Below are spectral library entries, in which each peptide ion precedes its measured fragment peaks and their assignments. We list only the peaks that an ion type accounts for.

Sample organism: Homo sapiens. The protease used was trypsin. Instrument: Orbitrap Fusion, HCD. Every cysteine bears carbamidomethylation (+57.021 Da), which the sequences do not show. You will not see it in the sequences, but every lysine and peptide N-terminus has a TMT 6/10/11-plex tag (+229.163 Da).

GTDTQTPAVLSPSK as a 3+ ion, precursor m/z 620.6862
{141.101, 17%} [internal-PA-CO] | {157.097, 6%} [internal-SP-CO]
{169.097, 59%} [internal-PA] | {185.091, 5%} [internal-SP]
{201.124, 4%} [internal-LS] | {213.159, 5%} [internal-VL]
{230.170, 28%} [intact tag] | {268.165, 24%} [internal-PAV]
{270.145, 9%} [internal-TPA] | {280.683, 25%} [y3^2]
{324.200, 4%} [y4^2] | {376.275, 30%} [y1]
{388.239, 4%} [b2] | {463.306, 33%} [y2]
{503.266, 37%} [b3] | {542.346, 4%} [y3-H2O]
{560.360, 100%} [y3] | {586.305, 8%} [b4-H2O]
{604.314, 27%} [b4] | {647.392, 67%} [y4]
{704.374, 15%} [a5] | {714.362, 6%} [b5-H2O]
{732.372, 58%} [b5] | {760.477, 26%} [y5]
{805.422, 18%} [a6] | {815.410, 24%} [b6-H2O]
{833.420, 60%} [b6] | {859.546, 6%} [y6]
{973.519, 7%} [a8] | {1001.509, 27%} [b8]
{1027.636, 4%} [y8] | {1072.586, 4%} [a9]
{1100.578, 10%} [b9]
Confidence in the match: firm